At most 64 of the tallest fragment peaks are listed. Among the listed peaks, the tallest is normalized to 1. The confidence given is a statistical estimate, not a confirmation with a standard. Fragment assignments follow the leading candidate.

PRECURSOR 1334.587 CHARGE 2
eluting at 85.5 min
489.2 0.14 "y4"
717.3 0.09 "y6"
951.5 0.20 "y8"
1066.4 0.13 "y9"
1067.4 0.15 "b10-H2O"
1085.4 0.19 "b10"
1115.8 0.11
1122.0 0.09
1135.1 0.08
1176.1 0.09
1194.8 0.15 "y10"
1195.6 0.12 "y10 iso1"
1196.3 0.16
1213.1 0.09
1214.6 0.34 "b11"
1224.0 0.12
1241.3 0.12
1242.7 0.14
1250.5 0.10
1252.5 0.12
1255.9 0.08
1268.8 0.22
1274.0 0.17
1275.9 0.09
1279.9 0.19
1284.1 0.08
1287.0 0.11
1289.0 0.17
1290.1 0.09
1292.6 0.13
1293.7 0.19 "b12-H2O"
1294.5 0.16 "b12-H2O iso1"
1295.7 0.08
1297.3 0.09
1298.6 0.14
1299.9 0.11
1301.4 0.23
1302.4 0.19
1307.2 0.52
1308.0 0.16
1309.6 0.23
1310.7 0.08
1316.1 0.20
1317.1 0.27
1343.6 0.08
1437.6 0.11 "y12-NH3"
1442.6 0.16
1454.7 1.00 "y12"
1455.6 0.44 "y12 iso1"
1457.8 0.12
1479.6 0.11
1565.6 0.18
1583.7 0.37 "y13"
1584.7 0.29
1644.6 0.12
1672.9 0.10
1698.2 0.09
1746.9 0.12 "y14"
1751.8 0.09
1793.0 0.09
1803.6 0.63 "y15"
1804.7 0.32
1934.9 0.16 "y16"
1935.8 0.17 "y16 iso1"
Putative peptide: IGMAFDVMGYEPYQDSFLDDQAR
Confidence: 0.99
Molecular formula: C118H170N28O39S2; Calculated mass: 2667.1621 Da; Share of listed intensity explained: 42%; Backbone bonds with an ion: 10 of 22; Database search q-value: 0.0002; Neutral mass: 2667.159 Da

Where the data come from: Enzyme: trypsin. Fragmentation used: CID. MS2 resolution: low (0.5 m/z tolerance).